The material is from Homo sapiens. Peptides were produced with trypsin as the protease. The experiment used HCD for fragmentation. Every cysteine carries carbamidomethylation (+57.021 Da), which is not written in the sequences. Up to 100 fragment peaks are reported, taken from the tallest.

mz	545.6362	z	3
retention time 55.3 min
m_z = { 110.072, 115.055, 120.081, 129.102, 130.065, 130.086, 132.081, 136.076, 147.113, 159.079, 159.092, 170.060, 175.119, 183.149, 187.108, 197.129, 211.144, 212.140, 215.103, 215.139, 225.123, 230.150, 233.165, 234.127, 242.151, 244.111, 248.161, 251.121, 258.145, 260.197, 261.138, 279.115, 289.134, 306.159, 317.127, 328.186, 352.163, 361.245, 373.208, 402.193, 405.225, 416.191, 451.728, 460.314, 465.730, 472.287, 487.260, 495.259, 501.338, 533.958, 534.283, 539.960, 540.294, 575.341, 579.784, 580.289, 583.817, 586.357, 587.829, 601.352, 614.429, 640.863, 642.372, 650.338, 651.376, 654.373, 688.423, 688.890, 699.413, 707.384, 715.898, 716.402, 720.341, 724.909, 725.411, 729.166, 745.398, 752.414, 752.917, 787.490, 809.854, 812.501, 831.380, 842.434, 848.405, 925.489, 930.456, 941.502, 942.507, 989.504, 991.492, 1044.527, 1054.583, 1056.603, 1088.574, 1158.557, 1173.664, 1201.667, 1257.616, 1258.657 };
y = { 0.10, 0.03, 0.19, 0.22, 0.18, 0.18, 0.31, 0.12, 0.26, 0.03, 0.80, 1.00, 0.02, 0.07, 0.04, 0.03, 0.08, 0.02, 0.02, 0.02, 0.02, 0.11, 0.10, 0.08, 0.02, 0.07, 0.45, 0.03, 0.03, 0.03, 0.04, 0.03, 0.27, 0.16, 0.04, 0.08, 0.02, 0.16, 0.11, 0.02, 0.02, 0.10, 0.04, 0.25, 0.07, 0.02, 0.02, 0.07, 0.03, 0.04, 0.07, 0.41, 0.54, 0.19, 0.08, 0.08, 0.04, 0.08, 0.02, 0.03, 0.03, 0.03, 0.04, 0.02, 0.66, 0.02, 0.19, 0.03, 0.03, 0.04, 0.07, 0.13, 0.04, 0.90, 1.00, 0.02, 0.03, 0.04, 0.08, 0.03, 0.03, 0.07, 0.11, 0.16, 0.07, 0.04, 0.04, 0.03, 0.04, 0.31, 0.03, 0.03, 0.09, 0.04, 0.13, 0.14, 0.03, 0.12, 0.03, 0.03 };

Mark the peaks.
120.081,immonium F
129.102,y(1)-H2O
130.086,y(1)-NH3
147.113,y(1)
159.092,immonium W
187.108,int DV-CO
197.129,int LT-H2O
215.103,int DV
215.139,int LT
230.150,y(2)-H2O
248.161,y(2)
306.159,a(2)
328.186,int VLD
352.163,b(5)-NH3^2
361.245,y(3)
405.225,int FTR
416.191,b(6)-NH3^2
460.314,y(4)
465.730,b(7)-NH3^2
539.960,prec-NH3^3
540.294,prec-NH3^3 13C
575.341,y(5)
579.784,b(9)-NH3^2
580.289,b(9)-NH3^2 13C
642.372,y(11)-H2O^2
651.376,y(11)^2
688.423,y(6)
715.898,y(12)-H2O^2
716.402,y(12)-NH3^2
720.341,b(5)
724.909,y(12)^2
725.411,y(12)^2 13C
787.490,y(7)
831.380,b(6)-NH3
848.405,b(6)
930.456,b(7)-NH3
1158.557,b(9)-NH3
1257.616,b(10)-NH3

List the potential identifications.
WFTREQVLDVLTK
Estimated confidence: 0.99